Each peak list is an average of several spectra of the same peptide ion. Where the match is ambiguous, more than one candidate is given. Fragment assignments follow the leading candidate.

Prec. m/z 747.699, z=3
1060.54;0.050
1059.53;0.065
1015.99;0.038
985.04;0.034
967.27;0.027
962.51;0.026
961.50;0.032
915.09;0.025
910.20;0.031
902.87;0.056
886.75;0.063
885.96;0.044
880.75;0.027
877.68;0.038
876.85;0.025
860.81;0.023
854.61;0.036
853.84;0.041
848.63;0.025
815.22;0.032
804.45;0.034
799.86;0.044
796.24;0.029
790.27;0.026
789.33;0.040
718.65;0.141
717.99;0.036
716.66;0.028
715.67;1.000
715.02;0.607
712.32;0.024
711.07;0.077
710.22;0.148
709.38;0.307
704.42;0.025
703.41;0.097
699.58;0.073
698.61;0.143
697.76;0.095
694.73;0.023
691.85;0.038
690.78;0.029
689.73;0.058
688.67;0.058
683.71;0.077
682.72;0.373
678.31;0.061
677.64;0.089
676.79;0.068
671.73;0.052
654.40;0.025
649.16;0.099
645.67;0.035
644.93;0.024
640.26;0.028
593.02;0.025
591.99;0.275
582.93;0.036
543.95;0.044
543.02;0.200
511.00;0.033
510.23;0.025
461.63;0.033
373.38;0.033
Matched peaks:
y9(2+)	591.99
y11(2+)	697.76
b9	1059.53
y9-H3PO4(2+)	543.02
b9-H3PO4	961.50
b15-H3PO4(2+)	885.96
b17-H3PO4(2+)	985.04
y10(2+) or y11-H3PO4(2+)	649.16
y17-H3PO4(3+) or y16(3+)	677.64
prec-H3PO4(3+)	715.02
b9 isotope	1060.54
Sequence: LPNIKNS[+79.9663]PDYPILRS[+79.9663]PTR
Confidence: 95%
Mods: phosphorylation on S7 and phosphorylation on S15; Monoisotopic mass: 2240.0756 Da; Explained intensity: 29%

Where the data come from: Taxon: Plasmodium falciparum. Precursor fragmentation: CID. MS2 resolution: low (0.5 m/z tolerance).